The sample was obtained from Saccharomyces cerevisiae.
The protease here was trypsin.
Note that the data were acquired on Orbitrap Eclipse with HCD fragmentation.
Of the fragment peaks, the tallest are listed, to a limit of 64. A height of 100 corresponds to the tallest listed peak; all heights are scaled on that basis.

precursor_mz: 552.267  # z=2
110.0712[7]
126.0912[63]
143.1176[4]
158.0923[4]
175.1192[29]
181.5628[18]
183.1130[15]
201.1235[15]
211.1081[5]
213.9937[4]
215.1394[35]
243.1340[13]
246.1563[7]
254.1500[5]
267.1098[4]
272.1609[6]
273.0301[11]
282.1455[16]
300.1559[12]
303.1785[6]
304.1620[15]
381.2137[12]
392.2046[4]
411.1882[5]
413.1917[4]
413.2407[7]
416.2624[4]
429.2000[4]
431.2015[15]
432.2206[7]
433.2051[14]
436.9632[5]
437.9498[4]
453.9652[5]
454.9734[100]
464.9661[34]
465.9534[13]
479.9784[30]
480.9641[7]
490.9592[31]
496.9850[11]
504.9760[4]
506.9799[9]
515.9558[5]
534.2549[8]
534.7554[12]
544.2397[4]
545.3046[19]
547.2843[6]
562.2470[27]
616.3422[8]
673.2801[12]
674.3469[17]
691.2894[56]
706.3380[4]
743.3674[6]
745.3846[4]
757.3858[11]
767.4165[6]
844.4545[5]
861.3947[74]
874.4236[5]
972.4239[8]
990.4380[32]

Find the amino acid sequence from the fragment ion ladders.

Precursor at m/z 552.267 and 2+, hence neutral mass 1102.519 Da.

The y-ion series, read from the C-terminus, with a start of 19.018 (water plus a proton):
y1 175.1192: +156.1014 = R
y2 304.1620: +129.0428 = E
y3 433.2051: +129.0431 = E
y4 562.2470: +129.0419 = E
y5 691.2894: +129.0424 = E
y 861.3947: +170.1053 = a gap that may be A + V, or G + L/I (this step gives no order)
y 990.4380: +129.0433 = E
From the last y ion up to MH+: 113.09 = L/I

b series, read from the N-terminus, beginning at a proton (1.007):
b2 243.1340: +242.1267 = a gap that may be E + L/I, or K + N (this step gives no order)
b 413.2407: +170.1067 = a gap that may be A + V, or G + L/I (this step gives no order)

Reading, N- to C-terminus: LE{170.1067}EEEER (unresolved stretches are given as masses). Read L as L or I.

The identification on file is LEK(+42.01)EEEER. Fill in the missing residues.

K(+42.01) weighs 170.106, for the gap of 170.1067.
The peptide's calculated mass is 1102.514 Da.

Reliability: near certain, 99%
Fragment ions:
| m/z | ion |
|---|---|
| 861.3947 | y6 |
| 126.0912 | immonium K(ac)-NH3 |
| 691.2894 | y5 |
| 215.1394 | a2 |
| 990.4380 | y7 |
| 175.1192 | y1 |
| 562.2470 | y4 |
| 431.2015 | y6(2+) |
| 304.1620 | y2 |
| 433.2051 | y3 |
| 243.1340 | b2 |
| 673.2801 | y5-H2O |
| 972.4239 | y7-H2O |
| 413.2407 | b3 |
| 411.1882 | EK(+42.01)E-H2O internal |
| 429.2000 | EK(+42.01)E internal |
| 544.2397 | y4-H2O |
| 158.0923 | y1-NH3 |
| 143.1176 | immonium K(ac) |